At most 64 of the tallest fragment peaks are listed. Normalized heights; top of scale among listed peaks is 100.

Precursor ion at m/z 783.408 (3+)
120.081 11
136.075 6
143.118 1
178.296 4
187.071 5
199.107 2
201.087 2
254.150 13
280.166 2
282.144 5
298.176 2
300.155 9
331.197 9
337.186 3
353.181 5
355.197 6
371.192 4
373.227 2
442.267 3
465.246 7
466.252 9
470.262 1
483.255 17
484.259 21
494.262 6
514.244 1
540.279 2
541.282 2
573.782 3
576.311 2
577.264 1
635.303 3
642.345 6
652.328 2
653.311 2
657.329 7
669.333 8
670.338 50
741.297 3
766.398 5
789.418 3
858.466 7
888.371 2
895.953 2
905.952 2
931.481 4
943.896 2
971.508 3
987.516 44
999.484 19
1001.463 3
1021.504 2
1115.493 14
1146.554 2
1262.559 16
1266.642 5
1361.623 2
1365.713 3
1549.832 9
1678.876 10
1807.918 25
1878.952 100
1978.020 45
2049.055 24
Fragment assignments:
mz,ion
187.071,b2
199.107,internal-TP
201.087,internal-AE
282.144,b3-H2O
300.155,b3
353.181,b4-H2O
371.192,b4
442.267,a5
470.262,b5
576.311,y10++
642.345,a7
652.328,b7-H2O
670.338,b7
858.466,y8
895.953,y16-NH3++
1266.642,y11
1365.713,y12
1549.832,y14
1678.876,y15
1807.918,y16
1878.952,y17
1978.020,y18
2049.055,y19
Best hit: EGLAVAEEALVDH[Carbamidomethyl]VAELTATPR (0.70)

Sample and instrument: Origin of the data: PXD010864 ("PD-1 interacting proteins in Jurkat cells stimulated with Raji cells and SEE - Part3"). The biological source of the sample is Homo sapiens. Protease used: trypsin. Measured on Orbitrap Fusion Lumos. Fragment m/z values are singly charged equivalents where a charge could be assigned, and as recorded otherwise.